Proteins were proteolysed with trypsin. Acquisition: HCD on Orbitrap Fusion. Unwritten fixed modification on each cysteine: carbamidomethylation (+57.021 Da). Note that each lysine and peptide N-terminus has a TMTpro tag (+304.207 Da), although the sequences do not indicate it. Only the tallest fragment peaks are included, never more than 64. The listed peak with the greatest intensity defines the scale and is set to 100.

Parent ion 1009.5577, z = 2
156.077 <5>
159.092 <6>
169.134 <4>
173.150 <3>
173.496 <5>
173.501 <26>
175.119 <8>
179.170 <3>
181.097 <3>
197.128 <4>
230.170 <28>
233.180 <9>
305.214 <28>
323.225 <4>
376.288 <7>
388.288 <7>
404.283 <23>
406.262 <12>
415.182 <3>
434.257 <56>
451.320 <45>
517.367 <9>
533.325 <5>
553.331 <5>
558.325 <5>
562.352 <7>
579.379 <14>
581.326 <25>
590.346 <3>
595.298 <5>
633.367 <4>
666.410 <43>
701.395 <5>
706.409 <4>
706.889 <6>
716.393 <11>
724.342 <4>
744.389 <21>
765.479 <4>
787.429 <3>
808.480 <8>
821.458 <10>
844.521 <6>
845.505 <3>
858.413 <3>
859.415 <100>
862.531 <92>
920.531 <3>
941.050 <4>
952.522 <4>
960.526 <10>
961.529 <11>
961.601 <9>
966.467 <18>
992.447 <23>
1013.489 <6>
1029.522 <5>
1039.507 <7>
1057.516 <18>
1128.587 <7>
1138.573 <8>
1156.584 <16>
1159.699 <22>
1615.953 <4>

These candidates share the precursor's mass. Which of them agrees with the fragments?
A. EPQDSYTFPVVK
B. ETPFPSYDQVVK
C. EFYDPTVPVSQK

EFYDPTVPVSQK, choice C. b and y ions that find a matching peak: 2 for A, 2 for B and 13 for C.

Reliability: 0.99
Explained peaks: y1 (451.320); y2 (579.379); y3 (666.410); y4 (765.479); y5 (862.531); y6 (961.601); y8 (1159.699); b1 (434.257); b2 (581.326); b3 (744.389); b4 (859.415); b6 (1057.516); b7 (1156.584); y2-NH3 (562.352); y5-H2O (844.521); y5-NH3 (845.505); b6-H2O (1039.507); b7-H2O (1138.573); a1 (406.262); a2 (553.331); a3 (716.393); a6 (1029.522); a7 (1128.587); internal VP-CO (169.134); internal VP (197.128); whole tag (305.214)